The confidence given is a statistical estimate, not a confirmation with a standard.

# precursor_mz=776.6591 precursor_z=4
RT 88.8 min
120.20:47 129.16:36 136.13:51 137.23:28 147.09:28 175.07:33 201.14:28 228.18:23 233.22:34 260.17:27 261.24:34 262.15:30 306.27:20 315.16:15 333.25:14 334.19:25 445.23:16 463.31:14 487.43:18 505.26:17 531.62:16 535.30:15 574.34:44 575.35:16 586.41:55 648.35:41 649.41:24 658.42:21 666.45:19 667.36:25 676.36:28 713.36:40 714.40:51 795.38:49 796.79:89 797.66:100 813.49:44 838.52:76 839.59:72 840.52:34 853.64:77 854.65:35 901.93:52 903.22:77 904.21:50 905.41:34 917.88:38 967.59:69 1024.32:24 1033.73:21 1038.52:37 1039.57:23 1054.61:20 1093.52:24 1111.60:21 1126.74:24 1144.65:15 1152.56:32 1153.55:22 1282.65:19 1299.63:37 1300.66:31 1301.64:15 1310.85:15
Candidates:
1. KGAYDIFLNAKEQNIVFNAETYSNLIK (near certain)
Molecular formula: C142H219N35O43
Intensity explained: 50%
Bonds covered: 16 of 26
Protein: Leucine-rich PPR motif-containing protein, mitochondrial (LRPPRC, P42704)
Residues: 1049-1075
Precursor neutral mass: 3102.607 Da
Residues the ladder does not order: K1-D5, L8-A10, K11-Q13, T21-Y22, N24-L25
What each peak is:
796.79  b14 2+
853.64  b15 2+
903.22  b16 2+
838.52  y7
967.59  y8
136.13  imm(Y)
795.38  b7
120.20  imm(F)
574.34  y5
813.49  y14 2+
648.35  b6
713.36  b19 3+
1038.52  y9
1299.63  y11
129.16  b3 2+ or y1-H2O
1152.56  y10
1300.66  y11 13C
147.09  y1
260.17  y2
1093.52  b10
1039.57  y9 13C
1153.55  y10 13C
1033.73  b18 2+
1282.65  y11-NH3
487.43  y4
531.62  b14 3+
575.35  y5 13C
535.30  b5

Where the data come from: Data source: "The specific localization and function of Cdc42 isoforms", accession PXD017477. Sample origin: Homo sapiens. Sample conditions: strain: HEK; material: cell lysate; extract: GFP-Trap immunoprecipitation, on-bead trypsin/LysC digest; time: 2 days after transfection. Peptides were produced with trypsin as the protease. Measured on Orbitrap Fusion (HCD). Low-resolution MS/MS; allow 0.5 m/z on fragment masses.